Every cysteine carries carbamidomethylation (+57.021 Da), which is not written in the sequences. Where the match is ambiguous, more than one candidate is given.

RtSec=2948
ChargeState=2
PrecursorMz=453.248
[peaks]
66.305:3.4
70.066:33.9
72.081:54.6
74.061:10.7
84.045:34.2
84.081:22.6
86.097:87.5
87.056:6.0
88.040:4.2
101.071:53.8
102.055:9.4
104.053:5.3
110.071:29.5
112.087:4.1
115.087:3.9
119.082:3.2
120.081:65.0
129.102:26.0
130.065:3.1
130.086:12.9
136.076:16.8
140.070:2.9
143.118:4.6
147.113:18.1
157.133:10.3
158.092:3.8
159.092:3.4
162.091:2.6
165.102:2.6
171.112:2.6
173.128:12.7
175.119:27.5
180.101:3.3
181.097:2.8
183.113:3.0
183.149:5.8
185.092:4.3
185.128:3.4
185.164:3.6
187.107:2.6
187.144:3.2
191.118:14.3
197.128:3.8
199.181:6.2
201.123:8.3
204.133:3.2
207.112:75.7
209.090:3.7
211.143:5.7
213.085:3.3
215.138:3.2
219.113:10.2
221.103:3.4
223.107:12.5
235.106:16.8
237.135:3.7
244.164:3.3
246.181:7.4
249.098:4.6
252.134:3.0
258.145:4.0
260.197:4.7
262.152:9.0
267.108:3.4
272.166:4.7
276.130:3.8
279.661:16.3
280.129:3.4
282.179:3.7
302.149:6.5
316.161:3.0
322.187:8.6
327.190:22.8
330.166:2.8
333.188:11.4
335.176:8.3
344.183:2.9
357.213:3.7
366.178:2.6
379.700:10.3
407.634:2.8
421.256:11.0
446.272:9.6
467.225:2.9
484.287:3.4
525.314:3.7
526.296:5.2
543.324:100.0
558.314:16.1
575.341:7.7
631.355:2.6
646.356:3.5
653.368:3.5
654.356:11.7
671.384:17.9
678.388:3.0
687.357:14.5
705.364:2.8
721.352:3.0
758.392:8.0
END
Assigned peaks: y5 543.324 | imm. L/I 86.097 | a2 207.112 | imm. F 120.081 | imm. Q 101.071 | imm. Q-NH3 84.045 | imm. P 70.066 | y1 175.119 | y6-H2O 2+ 327.190 | y6 671.384 | b2 235.106 | y6-NH3 654.356 | y3 333.188 | int(LA-CO) 157.133 | y4 446.272 | y2 262.152 | int(PL-CO) 183.149 | int(PL) 211.143 | y5-NH3 526.296 | y5 2+ 272.166 | imm. R-NH3 112.087 | y1-NH3 158.092 | y5-H2O 525.314 | int(PLA) 282.179 | y6-H2O 653.368 | int(LA) 185.128 | y3-NH3 316.161
Top hit: SFQPLASR (very high)
Theoretical neutral mass: 904.4767 Da
Bonds covered: 6 of 7
Protein: Clasp2 protein (Clasp2, B9EJA4)
Residues the ladder does not order: S1-F2

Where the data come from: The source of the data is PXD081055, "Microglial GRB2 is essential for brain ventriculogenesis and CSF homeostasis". organism=Mus musculus. Experimental condition: material: whole brain; genotype: wild type (Grb2 fl/fl control). Proteolysis was carried out with trypsin. Acquisition details: instrument Q Exactive Plus, fragmentation HCD.